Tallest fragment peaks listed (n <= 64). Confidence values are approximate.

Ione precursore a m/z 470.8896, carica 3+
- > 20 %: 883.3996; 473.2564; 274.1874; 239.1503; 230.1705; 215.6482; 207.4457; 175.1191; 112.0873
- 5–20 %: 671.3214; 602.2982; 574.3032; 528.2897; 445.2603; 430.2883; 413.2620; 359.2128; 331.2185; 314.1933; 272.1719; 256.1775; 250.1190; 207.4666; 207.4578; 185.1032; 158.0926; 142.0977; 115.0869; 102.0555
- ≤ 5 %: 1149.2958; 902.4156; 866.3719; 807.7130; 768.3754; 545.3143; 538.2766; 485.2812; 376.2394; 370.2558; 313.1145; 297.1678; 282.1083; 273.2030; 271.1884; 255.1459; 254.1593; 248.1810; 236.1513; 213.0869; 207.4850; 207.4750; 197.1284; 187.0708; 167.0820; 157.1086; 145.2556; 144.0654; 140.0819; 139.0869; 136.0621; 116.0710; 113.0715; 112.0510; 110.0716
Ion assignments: y1 +R (175.1191); y2 +R (331.2185); y3 +V (430.2883); y3++ (215.6482); y4 +D (545.3143); b1 +(tmt)-E (359.2128); b2 +N (473.2564); b3 +E (602.2982); y1-H2O (157.1086); y1-NH3 (158.0926); y2-NH3 (314.1933); y3-NH3 (413.2620); y4-NH3 (528.2897); b4-H3PO4 (671.3214); b5-H3PO4 (768.3754); b6-H3PO4 (883.3996); a2 (445.2603); a3 (574.3032); internal-PD (213.0869); internal-VR (256.1775); Imm-E (102.0555); Imm-R-NH3 (112.0873); whole tag (230.1705)
Rank 1: (tmt)-ENES(ph)PDVRR - confident, 99%
Chemical formula: C51[13C]4H93N17[15N]O23P | Matched intensity: 64% | From protein: THO complex subunit 1 (THOC1, Q96FV9) | Organism: Homo sapiens | Order not fixed by the main ion series: S4-P5

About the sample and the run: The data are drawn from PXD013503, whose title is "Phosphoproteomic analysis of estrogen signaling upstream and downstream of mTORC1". Sample origin: Homo sapiens. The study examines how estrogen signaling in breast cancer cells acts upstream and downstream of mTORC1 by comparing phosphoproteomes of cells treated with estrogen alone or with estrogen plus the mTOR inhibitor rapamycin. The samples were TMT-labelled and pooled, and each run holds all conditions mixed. Recorded for this sample: strain: MCF-7; material: cells; mixed conditions: estrogen; estrogen plus rapamycin. Instrument = Q Exactive.